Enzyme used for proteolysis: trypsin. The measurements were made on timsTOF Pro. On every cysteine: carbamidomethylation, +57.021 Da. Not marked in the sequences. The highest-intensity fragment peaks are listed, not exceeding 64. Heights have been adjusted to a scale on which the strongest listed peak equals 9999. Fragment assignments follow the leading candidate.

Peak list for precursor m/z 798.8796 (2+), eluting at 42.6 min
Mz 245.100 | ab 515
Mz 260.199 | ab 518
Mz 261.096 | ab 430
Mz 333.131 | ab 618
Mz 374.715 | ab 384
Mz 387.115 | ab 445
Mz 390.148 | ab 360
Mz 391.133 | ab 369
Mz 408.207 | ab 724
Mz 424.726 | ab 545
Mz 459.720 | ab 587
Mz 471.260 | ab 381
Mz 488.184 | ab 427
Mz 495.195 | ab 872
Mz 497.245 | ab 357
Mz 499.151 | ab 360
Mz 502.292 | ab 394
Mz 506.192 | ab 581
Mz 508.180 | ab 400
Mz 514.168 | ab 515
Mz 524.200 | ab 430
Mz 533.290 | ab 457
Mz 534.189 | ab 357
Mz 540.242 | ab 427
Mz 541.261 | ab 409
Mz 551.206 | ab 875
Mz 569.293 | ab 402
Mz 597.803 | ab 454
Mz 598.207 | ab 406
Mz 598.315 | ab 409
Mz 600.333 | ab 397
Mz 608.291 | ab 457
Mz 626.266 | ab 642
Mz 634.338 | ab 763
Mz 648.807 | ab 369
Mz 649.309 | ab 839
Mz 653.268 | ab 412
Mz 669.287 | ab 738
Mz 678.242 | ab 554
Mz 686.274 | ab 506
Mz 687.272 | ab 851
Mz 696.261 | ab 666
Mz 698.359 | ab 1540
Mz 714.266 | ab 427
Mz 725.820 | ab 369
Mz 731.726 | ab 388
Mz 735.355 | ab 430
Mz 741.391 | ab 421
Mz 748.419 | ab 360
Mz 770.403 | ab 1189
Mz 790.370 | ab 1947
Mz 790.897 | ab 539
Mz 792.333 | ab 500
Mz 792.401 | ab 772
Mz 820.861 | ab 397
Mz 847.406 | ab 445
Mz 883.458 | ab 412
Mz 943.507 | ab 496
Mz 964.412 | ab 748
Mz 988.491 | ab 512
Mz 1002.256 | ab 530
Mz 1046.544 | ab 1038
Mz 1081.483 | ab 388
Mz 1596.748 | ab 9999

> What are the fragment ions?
{"260.20": "y2", "502.29": "y4", "770.40": "y6", "1046.54": "y8", "551.21": "b5", "714.27": "b6", "964.41": "b8", "669.29": "b11++", "725.82": "b12++", "387.12": "b4-NH3", "534.19": "b5-NH3", "696.26": "b6-H2O", "686.27": "a6", "790.37": "precursor-NH3++", "1596.75": "precursor"}

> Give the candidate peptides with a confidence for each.
DSSNFYLHMNQLK [near certain]

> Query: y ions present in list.
y2, y4, y6 and y8.

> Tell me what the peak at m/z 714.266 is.
m/z 714.266 is b6: the first 6 residues (DSSNFY), charge 1+.